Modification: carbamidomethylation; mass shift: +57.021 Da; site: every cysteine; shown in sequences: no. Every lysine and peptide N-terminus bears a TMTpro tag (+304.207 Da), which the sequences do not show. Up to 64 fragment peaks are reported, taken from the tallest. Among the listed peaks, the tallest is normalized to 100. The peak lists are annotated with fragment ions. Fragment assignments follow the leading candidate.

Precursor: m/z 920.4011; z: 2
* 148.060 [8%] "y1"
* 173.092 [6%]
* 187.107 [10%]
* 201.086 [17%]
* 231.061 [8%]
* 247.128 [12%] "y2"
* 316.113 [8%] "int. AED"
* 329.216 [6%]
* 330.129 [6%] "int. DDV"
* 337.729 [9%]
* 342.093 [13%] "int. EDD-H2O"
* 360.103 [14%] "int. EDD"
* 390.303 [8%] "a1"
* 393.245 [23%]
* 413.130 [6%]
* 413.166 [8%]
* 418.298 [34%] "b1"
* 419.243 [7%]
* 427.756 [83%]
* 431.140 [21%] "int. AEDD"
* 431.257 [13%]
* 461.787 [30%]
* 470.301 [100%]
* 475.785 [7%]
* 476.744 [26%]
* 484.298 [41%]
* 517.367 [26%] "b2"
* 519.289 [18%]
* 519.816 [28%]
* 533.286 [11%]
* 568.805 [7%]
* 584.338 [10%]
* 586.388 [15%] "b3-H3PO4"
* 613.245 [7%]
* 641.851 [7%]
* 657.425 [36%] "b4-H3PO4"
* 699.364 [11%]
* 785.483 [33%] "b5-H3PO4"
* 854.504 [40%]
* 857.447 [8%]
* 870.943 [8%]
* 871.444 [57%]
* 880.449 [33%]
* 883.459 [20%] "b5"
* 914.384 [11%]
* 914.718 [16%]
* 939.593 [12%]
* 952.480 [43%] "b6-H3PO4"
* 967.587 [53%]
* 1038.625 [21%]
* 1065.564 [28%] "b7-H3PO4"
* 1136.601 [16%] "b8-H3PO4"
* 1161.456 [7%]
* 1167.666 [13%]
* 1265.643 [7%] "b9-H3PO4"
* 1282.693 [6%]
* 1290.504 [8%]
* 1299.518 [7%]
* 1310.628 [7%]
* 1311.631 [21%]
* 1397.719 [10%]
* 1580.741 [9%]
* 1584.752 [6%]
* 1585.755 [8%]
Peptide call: IVS(+79.97)AQS(+79.97)LAEDDVE 99%
Molecular formula: C65[13C]7H121N15[15N]2O34P2
Monoisotopic mass: 1838.7913 Da
Share of listed intensity explained: 29%
Protein match: Mitochondrial import receptor subunit TOM20 homolog (TOMM20, Q15388)
Residues: 133-145
Observed mass: 1838.788 Da
Order not fixed by the main ion series: S3-Q5, S6-D11

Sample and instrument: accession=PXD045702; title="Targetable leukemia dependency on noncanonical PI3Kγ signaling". The material is from Homo sapiens. The study examines the dependency of acute leukemia cells on noncanonical PI3Kγ signaling, including PAK1 as a substrate, and the effects of the PI3Kγ inhibitor eganelisib. These runs are two injections of one TMTpro-18plex multiplexed phosphopeptide-enriched sample, so the conditions are mixed within each run. Conditions of this sample: extract: phosphopeptide enrichment (Fe-NTA). Peptides were generated by digestion with trypsin. Acquired on Orbitrap Fusion Lumos with HCD.